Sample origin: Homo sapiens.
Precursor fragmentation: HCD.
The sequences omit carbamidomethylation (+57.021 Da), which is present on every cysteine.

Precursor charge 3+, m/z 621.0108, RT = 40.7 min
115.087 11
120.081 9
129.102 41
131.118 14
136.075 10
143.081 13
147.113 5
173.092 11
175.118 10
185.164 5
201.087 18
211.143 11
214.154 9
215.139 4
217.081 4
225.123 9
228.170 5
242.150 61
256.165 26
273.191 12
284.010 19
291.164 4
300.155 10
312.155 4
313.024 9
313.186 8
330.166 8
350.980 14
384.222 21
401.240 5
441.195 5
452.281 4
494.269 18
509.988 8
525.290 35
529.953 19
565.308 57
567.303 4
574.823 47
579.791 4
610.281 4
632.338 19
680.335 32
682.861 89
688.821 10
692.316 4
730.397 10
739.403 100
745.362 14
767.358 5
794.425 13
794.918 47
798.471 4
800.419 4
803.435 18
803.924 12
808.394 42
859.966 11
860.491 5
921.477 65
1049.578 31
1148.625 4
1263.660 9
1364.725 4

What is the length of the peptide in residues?
Its length is 17 residues.

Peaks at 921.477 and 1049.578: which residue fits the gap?
The peaks are 128.101 apart, matching lysine (K) with residue mass 128.095.

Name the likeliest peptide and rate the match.
AALQITDVKLQDAGVYR
Chance of being right: 99%

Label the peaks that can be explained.
ion	m/z
a2	115.087
Imm-Y	136.075
b2	143.081
y1	175.118
internal LQ-CO	214.154
internal IT	215.139
internal TD	217.081
a3	228.170
internal LQ	242.150
b3	256.165
internal ITD-H2O	312.155
internal ALQ	313.186
internal ITD	330.166
b4	384.222
y4	494.269
y9 2+	525.290
y5	565.308
y10 2+	574.823
y11 2+	632.338
y6	680.335
y12 2+	682.861
y13-H2O 2+	730.397
y13 2+	739.403
y14-NH3 2+	794.918
y14 2+	803.435
y7	808.394
y15 2+	859.966
y8	921.477
y9	1049.578
y11	1263.660
y12	1364.725